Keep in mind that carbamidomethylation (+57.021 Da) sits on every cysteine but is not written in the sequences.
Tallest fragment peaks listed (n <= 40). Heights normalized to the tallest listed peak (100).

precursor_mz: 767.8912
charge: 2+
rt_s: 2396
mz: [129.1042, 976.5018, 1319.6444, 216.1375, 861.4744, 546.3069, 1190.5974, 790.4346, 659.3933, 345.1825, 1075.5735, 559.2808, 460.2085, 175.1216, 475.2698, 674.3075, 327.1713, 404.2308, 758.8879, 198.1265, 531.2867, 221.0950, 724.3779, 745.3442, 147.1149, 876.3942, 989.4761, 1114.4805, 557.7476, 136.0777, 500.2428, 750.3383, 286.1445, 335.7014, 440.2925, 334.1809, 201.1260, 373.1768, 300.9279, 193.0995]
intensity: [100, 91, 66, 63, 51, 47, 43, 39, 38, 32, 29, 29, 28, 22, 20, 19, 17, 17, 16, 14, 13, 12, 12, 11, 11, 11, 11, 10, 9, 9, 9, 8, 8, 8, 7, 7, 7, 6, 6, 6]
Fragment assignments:
m/z 175.1216: y1 +R
m/z 404.2308: y4 +GAT
m/z 475.2698: y5 +A
m/z 546.3069: y6 +A
m/z 659.3933: y7 +I
m/z 790.4346: y8 +M
m/z 861.4744: y9 +A
m/z 976.5018: y10 +D
m/z 1075.5735: y11 +V
m/z 1190.5974: y12 +D
m/z 1319.6444: y13 +E
m/z 724.3779: y14^2+ +K
m/z 216.1375: b2 +SK
m/z 345.1825: b3 +E
m/z 460.2085: b4 +D
m/z 559.2808: b5 +V
m/z 674.3075: b6 +D
m/z 745.3442: b7 +A
m/z 373.1768: b7^2+
m/z 876.3942: b8 +M
m/z 989.4761: b9 +I
m/z 198.1265: b2-H2O
m/z 327.1713: b3-H2O
m/z 531.2867: a5
m/z 758.8879: parent-H2O^2+
m/z 286.1445: int. VDA
Peptide call: SKEDVDAMIAAGATR (99%)
Formula: C62H107N19O24S | Theoretical neutral mass: 1533.7457 Da | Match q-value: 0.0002 | Measured neutral mass: 1533.768 Da

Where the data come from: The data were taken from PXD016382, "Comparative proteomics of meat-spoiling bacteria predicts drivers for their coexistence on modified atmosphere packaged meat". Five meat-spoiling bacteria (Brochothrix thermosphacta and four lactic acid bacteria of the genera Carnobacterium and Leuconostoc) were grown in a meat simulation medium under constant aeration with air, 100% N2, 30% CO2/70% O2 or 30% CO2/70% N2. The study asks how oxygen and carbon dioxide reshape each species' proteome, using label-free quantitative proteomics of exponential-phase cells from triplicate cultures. Sample details: material: bacterial cells; medium: meat simulation medium; time: exponential growth phase. Digestion was done with trypsin. Note that the data were acquired on Q Exactive HF-X with HCD fragmentation.